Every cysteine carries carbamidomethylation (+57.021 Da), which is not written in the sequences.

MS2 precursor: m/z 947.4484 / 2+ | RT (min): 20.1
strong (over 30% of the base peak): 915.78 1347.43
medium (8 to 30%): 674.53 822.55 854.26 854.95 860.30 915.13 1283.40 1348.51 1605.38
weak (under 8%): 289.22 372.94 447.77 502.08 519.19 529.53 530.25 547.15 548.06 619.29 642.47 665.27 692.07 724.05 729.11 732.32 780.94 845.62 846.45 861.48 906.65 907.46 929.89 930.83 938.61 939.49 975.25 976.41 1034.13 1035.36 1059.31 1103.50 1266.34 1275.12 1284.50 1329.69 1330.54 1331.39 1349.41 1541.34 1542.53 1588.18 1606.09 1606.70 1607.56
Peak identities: y12 at 1347.43, y15 2+ at 854.26, y12 isotope at 1348.51, b15 at 1605.38, y12 2+ at 674.53, y8 at 860.30, b9 at 1034.13, b5 at 547.15, y9 at 975.25, y2 at 289.22, y5 at 619.29, y8 isotope at 861.48, y13 2+ at 724.05, b5-NH3 at 530.25, y12-NH3 at 1330.54, y12-H2O at 1329.69, y6 at 732.32, y12-NH3 isotope at 1331.39, y9 isotope at 976.41, b5 isotope at 548.06
Possible identities:
1. ADFNVPM[Oxidation]KDGAITNDNR: confident
Chemical formula: C78H124N24O29S; Calculated mass: 1892.8687 Da; Share of listed intensity explained: 40%; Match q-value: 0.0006; Protein match: Phosphoglycerate kinase (pgk, A0A2T5IN96); Location: 20-36; Species: Trichococcus patagoniensis; Measured neutral mass: 1892.882 Da

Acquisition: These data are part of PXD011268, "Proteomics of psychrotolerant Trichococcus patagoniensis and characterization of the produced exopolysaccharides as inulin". The sample was obtained from Trichococcus patagoniensis. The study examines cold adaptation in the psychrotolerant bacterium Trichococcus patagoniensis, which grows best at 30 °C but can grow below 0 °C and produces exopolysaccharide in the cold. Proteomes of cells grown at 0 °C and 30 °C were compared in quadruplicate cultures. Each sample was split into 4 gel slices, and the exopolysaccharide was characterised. Cells lysed by French press; 40 µg protein run briefly on SDS gel, Coomassie stained, reduced and carbamidomethylated, cut into 4 slices, in-gel trypsin digestion; nanoLC–LTQ-Orbitrap XL MS/MS. The protease here was trypsin. MS2 fragmentation method: CID. Fragments were measured at unit resolution, so match them within 0.5 m/z.